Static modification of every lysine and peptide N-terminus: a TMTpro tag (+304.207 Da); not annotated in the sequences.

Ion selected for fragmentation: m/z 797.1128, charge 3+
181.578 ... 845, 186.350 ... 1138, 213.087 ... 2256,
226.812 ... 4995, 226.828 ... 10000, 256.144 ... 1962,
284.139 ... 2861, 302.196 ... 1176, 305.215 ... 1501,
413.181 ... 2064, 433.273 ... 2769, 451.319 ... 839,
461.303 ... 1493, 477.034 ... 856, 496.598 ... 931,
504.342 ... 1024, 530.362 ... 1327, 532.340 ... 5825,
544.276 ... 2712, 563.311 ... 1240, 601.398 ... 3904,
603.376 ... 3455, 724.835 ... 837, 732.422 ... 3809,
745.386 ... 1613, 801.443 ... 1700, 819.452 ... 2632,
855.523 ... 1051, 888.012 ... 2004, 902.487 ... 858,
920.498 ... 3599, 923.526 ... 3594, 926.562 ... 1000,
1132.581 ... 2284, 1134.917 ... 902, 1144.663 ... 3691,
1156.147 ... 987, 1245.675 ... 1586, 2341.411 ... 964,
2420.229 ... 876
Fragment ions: 213.09 internal PD, 256.14 internal PW-CO, 284.14 internal PW, 305.22 tag ion, 413.18 internal PWE, 433.27 b1, 504.34 a2, 530.36 internal PK, 532.34 b2, 544.28 y4, 601.40 internal PKA, 603.38 b3, 732.42 b4, 801.44 b5-H2O, 819.45 b5, 855.52 internal PDIPK, 888.01 b11²⁺, 902.49 b6-H2O, 920.50 b6, 923.53 b12²⁺, 926.56 internal PDIPKA, 1132.58 b8, 1144.66 y7, 1245.68 b9
Possible peptides: {"QVAESTPDIPKAPWEI": "secure, 99%"}
Mods: only the fixed ones
Error: -0.9 ppm
Share of listed intensity explained: 67%
Bond coverage: 10 of 15
Precursor neutral mass: 2388.317 Da

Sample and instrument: The proteins underwent trypsin digestion. What were the spectra measured on? Orbitrap Fusion Lumos.